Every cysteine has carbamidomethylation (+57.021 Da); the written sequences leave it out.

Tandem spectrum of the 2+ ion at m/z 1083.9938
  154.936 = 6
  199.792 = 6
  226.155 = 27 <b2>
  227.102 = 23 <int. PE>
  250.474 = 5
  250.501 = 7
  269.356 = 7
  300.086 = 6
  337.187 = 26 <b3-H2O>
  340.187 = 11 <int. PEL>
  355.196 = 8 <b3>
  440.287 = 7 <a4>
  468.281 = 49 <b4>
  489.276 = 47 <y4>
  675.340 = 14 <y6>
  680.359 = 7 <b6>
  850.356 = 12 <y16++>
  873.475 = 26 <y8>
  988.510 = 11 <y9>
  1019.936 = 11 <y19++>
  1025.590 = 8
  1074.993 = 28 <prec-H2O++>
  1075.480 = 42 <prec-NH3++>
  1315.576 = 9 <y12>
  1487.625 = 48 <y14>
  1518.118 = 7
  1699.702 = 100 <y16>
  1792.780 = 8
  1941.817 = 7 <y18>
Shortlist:
  KPELPDGDN(-nh3)DDDVVADISNR: favoured
Neutral mass: 2165.973 Da

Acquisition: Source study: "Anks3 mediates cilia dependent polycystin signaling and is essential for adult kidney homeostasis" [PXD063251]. The sample under study is from Mus musculus. Enzyme: trypsin. The instrument was Q Exactive Plus.